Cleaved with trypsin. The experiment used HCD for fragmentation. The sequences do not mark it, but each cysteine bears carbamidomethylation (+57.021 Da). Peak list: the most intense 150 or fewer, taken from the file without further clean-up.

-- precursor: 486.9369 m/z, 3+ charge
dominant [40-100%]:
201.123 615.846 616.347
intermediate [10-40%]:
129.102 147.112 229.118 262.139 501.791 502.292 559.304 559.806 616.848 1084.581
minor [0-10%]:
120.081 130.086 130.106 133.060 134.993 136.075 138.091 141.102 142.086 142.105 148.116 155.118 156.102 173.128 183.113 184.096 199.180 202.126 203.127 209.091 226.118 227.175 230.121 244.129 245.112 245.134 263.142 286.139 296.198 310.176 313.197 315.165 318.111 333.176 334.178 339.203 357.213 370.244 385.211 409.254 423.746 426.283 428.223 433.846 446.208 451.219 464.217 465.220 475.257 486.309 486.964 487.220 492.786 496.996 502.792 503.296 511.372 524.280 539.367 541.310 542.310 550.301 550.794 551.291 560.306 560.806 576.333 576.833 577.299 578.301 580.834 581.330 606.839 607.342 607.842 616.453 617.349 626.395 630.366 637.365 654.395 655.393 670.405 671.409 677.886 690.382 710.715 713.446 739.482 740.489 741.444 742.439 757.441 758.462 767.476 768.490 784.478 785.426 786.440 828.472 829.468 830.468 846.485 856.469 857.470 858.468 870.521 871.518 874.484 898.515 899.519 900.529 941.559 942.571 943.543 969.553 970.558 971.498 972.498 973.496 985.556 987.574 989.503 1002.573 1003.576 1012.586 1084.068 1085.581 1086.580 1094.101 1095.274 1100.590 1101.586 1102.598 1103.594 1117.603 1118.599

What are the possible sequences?
DILDGVRIIMADK 0.99

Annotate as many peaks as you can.
mz,ion
129.102,y1-H2O
130.086,y1-NH3
130.106,y1-H2O M+1
147.112,y1
148.116,y1 M+1
199.180,internal IL-CO
201.123,a2
202.126,a2 M+1
203.127,a2 M+2
227.175,internal IL
229.118,b2
230.121,b2 M+1
244.129,y2-H2O
245.112,y2-NH3
245.134,y2-H2O M+1
262.139,y2
263.142,y2 M+1
286.139,internal LDG
313.197,internal GVR
315.165,y3-H2O
318.111,internal MAD
333.176,y3
334.178,y3 M+1
385.211,b7²⁺
423.746,y7²⁺
426.283,internal GVRI
428.223,internal DGVR
446.208,y4-H2O
464.217,y4
465.220,y4 M+1
492.786,y9-H2O²⁺
501.791,y9²⁺
502.292,y9²⁺ M+1
502.792,y9²⁺ M+2
503.296,y9²⁺ M+3
550.301,y10-H2O²⁺
550.794,y10-NH3²⁺
551.291,y10-NH3²⁺ M+1
559.304,y10²⁺
559.806,y10²⁺ M+1
560.306,y10²⁺ M+2
560.806,y10²⁺ M+3
577.299,y5
578.301,y5 M+1
606.839,y11-H2O²⁺
607.342,y11-H2O²⁺ M+1
607.842,y11-H2O²⁺ M+2
615.846,y11²⁺
616.347,y11²⁺ M+1
616.848,y11²⁺ M+2
617.349,y11²⁺ M+3
690.382,y6
828.472,y7-H2O
846.485,y7
985.556,y9-NH3
1002.573,y9
1003.576,y9 M+1
1117.603,y10
1118.599,y10 M+1

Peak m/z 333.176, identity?
m/z 333.176 is y3: the last 3 residues (ADK), charge 1+.

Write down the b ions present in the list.
b2 and b7.

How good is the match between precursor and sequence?
The m/z calculates to 486.9377, so the error is -1.6 ppm.

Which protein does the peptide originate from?
BRCA1-A complex subunit RAP80 (UIMC1, Q96RL1), residues 468 to 480.